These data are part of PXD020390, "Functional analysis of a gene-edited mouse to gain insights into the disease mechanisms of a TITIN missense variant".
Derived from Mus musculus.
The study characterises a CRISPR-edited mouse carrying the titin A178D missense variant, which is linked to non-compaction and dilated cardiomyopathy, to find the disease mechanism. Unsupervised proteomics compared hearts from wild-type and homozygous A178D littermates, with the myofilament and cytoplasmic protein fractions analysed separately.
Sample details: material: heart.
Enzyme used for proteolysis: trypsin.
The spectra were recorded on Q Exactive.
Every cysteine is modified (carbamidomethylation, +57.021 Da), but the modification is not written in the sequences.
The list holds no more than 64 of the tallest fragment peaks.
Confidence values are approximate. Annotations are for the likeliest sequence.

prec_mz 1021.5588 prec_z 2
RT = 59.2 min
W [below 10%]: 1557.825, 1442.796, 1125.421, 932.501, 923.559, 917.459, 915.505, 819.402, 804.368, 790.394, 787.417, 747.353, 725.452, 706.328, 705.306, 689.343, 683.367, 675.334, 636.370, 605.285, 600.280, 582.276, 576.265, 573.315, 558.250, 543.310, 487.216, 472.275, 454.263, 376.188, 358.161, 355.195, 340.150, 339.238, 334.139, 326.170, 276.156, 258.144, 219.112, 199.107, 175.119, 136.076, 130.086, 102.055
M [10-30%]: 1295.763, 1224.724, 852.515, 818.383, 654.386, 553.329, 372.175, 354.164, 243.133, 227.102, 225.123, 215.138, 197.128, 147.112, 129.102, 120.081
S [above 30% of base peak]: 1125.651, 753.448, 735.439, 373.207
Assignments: y1 at 147.112; y2 at 276.156; y3 at 373.207; y4 at 472.275; y5 at 573.315; y7 at 787.417; y8 at 915.505; y10 at 1125.651; y11 at 1224.724; y12 at 1295.763; y14 at 1557.825; b2 at 243.133; b3 at 372.175; b5 at 600.280; b6 at 747.353; b7 at 818.383; b8 at 917.459; y1-H2O at 129.102; y1-NH3 at 130.086; y2-H2O at 258.144; y3-H2O at 355.195; y4-H2O at 454.263; y6-H2O at 654.386; b2-H2O at 225.123; b3-H2O at 354.164; b5-H2O at 582.276; a1 at 102.055; a2 at 215.138; a7 at 790.394; internal-VP at 197.128; internal-PE-CO at 199.107; internal-FA at 219.112; internal-PE at 227.102; internal-VPE at 326.170; internal-DFA at 334.139; internal-PLK at 339.238; internal-ELD-H2O at 340.150; internal-ELD at 358.161; internal-LDF at 376.188; internal-PLKDV at 553.329; imm(F) at 120.081
Possible identities:
1. EIELDFAVPLKDVTVPEK (near certain, 99%)
Mods: none; Elemental formula: C94H152N20O30; Calculated monoisotopic mass: 2041.0983 Da; Mass error: +2.3 ppm; Share of listed intensity explained: 66%; Source protein: Titin (Ttn, A2ASS6); Observed mass: 2041.103 Da; Order taken from the database: E1-I2, P9-L10, D12-V13